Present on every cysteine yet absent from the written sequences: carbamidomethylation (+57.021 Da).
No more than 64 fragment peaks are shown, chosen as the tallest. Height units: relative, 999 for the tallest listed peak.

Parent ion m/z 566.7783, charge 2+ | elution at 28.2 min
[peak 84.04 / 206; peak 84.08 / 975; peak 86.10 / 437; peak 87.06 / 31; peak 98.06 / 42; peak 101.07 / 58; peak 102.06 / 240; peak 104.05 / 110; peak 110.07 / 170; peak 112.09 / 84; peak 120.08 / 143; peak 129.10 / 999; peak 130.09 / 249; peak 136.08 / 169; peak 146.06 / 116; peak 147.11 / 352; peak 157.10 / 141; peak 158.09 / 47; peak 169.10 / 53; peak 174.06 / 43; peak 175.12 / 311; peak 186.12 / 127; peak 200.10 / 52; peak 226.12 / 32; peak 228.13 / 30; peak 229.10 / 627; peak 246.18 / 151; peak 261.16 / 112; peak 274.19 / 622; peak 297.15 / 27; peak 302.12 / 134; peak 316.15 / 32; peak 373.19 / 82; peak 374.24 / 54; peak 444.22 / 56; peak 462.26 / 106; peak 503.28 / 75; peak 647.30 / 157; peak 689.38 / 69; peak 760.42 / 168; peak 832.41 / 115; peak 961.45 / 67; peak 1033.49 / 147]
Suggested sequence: VGGDDSVELNK (very strong)
Mods: none; Error: +1.1 ppm; Intensity explained: 53%; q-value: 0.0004; Residues whose order the peaks leave open: G3-D5, S6-V7
Ions assigned:
* 84.04 = imm E-H2O
* 84.08 = imm K-NH3
* 86.10 = imm L/I
* 87.06 = imm N
* 102.06 = imm E
* 129.10 = a2
* 130.09 = y1-NH3
* 147.11 = y1
* 157.10 = b2
* 186.12 = a3
* 261.16 = y2
* 316.15 = int. SVE
* 374.24 = y3
* 503.28 = y4
* 689.38 = y6
* 1033.49 = y10

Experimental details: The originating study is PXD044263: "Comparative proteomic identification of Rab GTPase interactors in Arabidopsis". Sampled organism(s): Arabidopsis thaliana. Sample details: strain: Col-0; material: roots; treatment: naphthyl acetic acid; dose: 5 µM; time: 3 days after treatment (17 days growth); medium: 0.3x Murashige and Skoog, 1% sucrose, liquid; extract: anti-GFP co-immunoprecipitation of crosslinked microsomes. Proteins were cut into peptides with trypsin. The mass spectrometer used for acquisition was Q Exactive.